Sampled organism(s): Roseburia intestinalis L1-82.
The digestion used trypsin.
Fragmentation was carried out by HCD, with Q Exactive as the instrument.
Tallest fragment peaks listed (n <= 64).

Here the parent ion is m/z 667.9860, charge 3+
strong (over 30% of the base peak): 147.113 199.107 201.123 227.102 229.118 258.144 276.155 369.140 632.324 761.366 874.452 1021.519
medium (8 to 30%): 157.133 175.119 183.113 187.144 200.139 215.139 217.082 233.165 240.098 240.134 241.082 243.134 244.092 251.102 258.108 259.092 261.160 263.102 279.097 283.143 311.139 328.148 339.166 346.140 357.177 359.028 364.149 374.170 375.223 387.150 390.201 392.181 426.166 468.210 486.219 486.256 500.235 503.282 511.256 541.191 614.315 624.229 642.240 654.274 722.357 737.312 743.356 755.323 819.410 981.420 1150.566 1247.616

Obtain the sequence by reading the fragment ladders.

With a charge of 3+, the precursor at m/z 667.9860 amounts to 2000.936 Da as a neutral molecule.

y ions, from the C-terminus, starting at water plus a proton (19.018):
y1 147.113: +128.095 = K
y2 276.155: +129.042 = E
y3 375.223: +99.068 = V
y4 503.282: +128.059 = Q
y5 632.324: +129.042 = E
y6 761.366: +129.042 = E
y7 874.452: +113.086 = L/I
y8 1021.519: +147.067 = F
y9 1150.566: +129.047 = E
y10 1247.616: +97.050 = P
Remainder from the last y ion to MH+: 754.33 = an unresolved gap

We read the b series from the N-terminus, starting from a proton (1.007):
b2 229.118: +228.111 = tentatively D + L/I, or E + V, or M + P, order unknown
b3 392.181: +163.063 = Y
b5 654.274: +262.093 = tentatively D + F, or M + M, order unknown
b6 755.323: +101.049 = T
b8 981.420: +226.097 = tentatively E + P, order unknown

From these steps alone: <228.111>Y<262.093>TPEFLEEQVEK. Read L as L or I.

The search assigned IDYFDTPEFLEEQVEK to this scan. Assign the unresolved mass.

ID accounts for the 228.111 gap (calc. 228.111).
FD accounts for the 262.093 gap (calc. 262.095).
Total: 2000.926 Da calculated, 2000.936 Da from the precursor.

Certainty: near certain
Fragment assignments:
mz,ion
147.113,y1
199.107,internal TP
201.123,a2
215.139,internal LE-CO
217.082,internal DT
227.102,internal PE
229.118,b2
233.165,internal FL-CO
240.098,internal EQ-H2O
241.082,internal EE-H2O
243.134,internal LE
251.102,internal DY-CO
258.108,internal EQ
258.144,y2-H2O
259.092,internal EE
261.160,internal FL
263.102,internal FD
276.155,y2
279.097,internal DY
283.143,internal YF-CO
311.139,internal YF
328.148,internal TPE
339.166,internal EQV-H2O
346.140,internal FDT-H2O
357.177,internal EQV
364.149,internal FDT
369.140,internal EEQ-H2O
374.170,b3-H2O
375.223,y3
387.150,internal EEQ
390.201,internal EFL
392.181,b3
426.166,internal DYF
486.219,internal EEQV
486.256,y4-NH3
500.235,internal LEEQ
503.282,y4
541.191,internal DYFD
614.315,y5-H2O
632.324,y5
654.274,b5
737.312,b6-H2O
743.356,y6-H2O
755.323,b6
761.366,y6
874.452,y7
981.420,b8
1021.519,y8
1150.566,y9
1247.616,y10